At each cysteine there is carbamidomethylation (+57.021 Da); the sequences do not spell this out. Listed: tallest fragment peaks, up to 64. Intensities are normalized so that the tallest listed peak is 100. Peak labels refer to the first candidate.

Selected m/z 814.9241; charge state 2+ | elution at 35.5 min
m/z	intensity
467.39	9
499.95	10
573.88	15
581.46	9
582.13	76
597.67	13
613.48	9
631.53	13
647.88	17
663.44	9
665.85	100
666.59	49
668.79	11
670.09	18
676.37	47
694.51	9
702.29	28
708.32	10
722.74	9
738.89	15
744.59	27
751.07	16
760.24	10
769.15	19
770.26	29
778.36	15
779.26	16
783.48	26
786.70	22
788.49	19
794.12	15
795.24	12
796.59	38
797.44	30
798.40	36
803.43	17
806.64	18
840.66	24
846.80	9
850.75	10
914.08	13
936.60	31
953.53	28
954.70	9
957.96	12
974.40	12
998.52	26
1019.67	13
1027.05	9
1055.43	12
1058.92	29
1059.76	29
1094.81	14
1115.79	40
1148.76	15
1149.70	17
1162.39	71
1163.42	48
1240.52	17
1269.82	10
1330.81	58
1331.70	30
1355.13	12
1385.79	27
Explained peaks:
676.37,y6
936.60,y8
1162.39,y10
582.13,y10++
1330.81,y12
665.85,y12++
751.07,y14++
467.39,b6
953.53,b10
1149.70,b12
788.49,b9-H2O
954.70,b10 isotope
1163.42,y10 isotope
1331.70,y12 isotope
Suggested sequence: AGGLPAPELFPVEGM(+15.99)K
Posterior probability: 99%
PTMs: oxidation on M15 | Molecular formula: C74H117N17O22S | Precursor error: +3.5 ppm | Explained intensity: 38% | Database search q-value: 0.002 | From protein: 2-aminoadipate transaminase (lysN_3, A0A136WI92) | Residues: 32-47 | Neutral mass: 1627.834 Da | Order not shown by the fragments: A1-G2, G3-L4, P5-A6, P7-E8, L9-F10, P11-V12, E13-K16

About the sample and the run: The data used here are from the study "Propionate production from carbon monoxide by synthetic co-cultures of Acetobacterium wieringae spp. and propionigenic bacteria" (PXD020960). The study's record names Acetobacterium wieringae and Anaerotignum neopropionicum DSM 3847. The sample: strain: Acetobacterium wieringae strain JM + Anaerotignum neopropionicum DSM 3847; material: cell pellet; treatment: carbon monoxide with 20 mM acetate; medium: basal medium with 1 mM formate, 0.1 g/L yeast extract, 20 mM acetate, CO/N2/CO2 (50:30:20) headspace; time: day 4; extract: SDS lysate, in-gel trypsin digest; fraction: gel slice 2. Proteins were subjected to digestion with trypsin. Instrument used: LTQ Orbitrap. Fragmentation used: CID. Expect fragment mass errors of up to 0.5 m/z.